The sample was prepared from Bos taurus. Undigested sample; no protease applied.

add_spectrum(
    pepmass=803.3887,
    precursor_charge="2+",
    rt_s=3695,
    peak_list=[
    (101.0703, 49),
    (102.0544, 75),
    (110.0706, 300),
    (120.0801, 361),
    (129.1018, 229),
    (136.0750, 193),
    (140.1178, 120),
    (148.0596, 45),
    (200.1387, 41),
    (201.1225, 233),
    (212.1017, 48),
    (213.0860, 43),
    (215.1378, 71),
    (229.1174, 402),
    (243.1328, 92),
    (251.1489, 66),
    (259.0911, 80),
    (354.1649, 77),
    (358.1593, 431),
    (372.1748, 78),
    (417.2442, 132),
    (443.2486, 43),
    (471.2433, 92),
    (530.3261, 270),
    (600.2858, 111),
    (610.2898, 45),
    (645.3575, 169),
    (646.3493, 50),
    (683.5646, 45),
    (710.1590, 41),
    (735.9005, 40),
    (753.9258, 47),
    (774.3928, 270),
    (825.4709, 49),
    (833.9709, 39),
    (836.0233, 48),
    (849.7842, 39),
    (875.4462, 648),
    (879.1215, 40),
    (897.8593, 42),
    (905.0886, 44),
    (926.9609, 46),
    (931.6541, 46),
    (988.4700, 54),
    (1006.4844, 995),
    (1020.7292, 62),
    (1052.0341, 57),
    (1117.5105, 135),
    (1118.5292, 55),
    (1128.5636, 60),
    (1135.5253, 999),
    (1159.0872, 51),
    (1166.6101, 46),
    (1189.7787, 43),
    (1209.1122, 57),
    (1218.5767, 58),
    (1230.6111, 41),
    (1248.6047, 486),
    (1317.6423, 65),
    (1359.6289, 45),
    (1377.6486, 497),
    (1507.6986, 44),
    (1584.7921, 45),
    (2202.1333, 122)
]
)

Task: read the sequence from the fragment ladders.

A neutral mass of 1604.763 Da follows from the precursor at m/z 803.3887 with charge 2+.

From a start of water plus a proton (19.018), the y ions read from the C-terminal end:
y1 148.0596: +129.0418 = E
y3 417.2442: +269.1846 = a gap (could be L/I + R, in either order)
y4 530.3261: +113.0819 = L/I
y5 645.3575: +115.0314 = D
y6 774.3928: +129.0353 = E
y7 875.4462: +101.0534 = T
y8 1006.4844: +131.0382 = M
y9 1135.5253: +129.0409 = E
y10 1248.6047: +113.0794 = L/I
y11 1377.6486: +129.0439 = E
Final y -> MH+: 228.12 = a gap (could be D + L/I, or E + V, in either order)

b ladder as read from the N-terminus, with a proton (1.007) as the base:
b2 229.1174: +228.1101 = a gap (could be D + L/I, or E + V, or M + P, in either order)
b3 358.1593: +129.0419 = E
b4 471.2433: +113.0840 = L/I
b5 600.2858: +129.0425 = E

That gives <228.1101>ELEMTEDL<269.1846>E; these steps do not settle the rest. Any L could be I.

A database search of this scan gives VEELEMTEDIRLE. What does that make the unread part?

228.1101: VE, 228.111 by calculation
269.1846: RL, 269.185 by calculation
Total: 1604.760 Da calculated, 1604.763 Da from the precursor.

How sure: secure
Fragment matches:
102.0544	imm. E
148.0596	y1
201.1225	a2
229.1174	b2
243.1328	y2-H2O
259.0911	internal EE
354.1649	internal EEL-H2O
358.1593	b3
372.1748	internal EEL
417.2442	y3
443.2486	a4
471.2433	b4
530.3261	y4
600.2858	b5
645.3575	y5
774.3928	y6
875.4462	y7
988.4700	y8-H2O
1006.4844	y8
1117.5105	y9-H2O
1135.5253	y9
1248.6047	y10
1359.6289	y11-H2O
1377.6486	y11